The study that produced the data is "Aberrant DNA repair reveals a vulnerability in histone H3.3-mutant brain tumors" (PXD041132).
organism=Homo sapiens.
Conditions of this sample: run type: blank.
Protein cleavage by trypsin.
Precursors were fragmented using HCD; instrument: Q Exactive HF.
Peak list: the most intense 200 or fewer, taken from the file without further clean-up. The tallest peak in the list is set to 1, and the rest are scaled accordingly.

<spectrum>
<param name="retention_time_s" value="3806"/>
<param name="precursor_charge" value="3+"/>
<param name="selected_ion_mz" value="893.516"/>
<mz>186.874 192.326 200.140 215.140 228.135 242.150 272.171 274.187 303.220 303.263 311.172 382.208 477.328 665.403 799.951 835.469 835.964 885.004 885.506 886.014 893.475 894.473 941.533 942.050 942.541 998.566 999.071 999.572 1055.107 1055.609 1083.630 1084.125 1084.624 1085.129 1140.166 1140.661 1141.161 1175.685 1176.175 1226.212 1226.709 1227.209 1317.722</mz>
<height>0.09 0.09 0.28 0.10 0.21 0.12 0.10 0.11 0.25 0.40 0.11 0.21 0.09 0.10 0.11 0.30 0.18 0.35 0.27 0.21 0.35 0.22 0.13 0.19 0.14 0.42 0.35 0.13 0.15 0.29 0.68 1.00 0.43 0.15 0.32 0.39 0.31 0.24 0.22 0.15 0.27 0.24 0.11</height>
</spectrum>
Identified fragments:
200.14: a(2)
215.14: int. LT
228.14: b(2)
242.15: int. ALG
274.19: y(2)
311.17: b(3)-H2O
382.21: b(4)-H2O
665.40: b(7)-H2O
799.95: y(16) 2+
835.47: y(17) 2+
835.96: y(17) 2+ 13C
885.00: y(18) 2+
885.51: y(18) 2+ 13C
886.01: y(18) 2+ 13C2
941.53: y(19) 2+
998.57: y(20) 2+
999.07: y(20) 2+ 13C
999.57: y(20) 2+ 13C2
1055.11: y(21) 2+
1055.61: y(21) 2+ 13C
1083.63: y(22) 2+
1084.13: y(22) 2+ 13C
1084.62: y(22) 2+ 13C2
1085.13: y(22) 2+ 13C3
1140.17: y(23) 2+
1140.66: y(23) 2+ 13C
1141.16: y(23) 2+ 13C2
1175.69: y(24) 2+
1226.21: y(25) 2+
1226.71: y(25) 2+ 13C
1227.21: y(25) 2+ 13C2
Matches: {"NLTALGLNLVASGGTAK[Propionyl]ALRDAGLAVR": "very low"}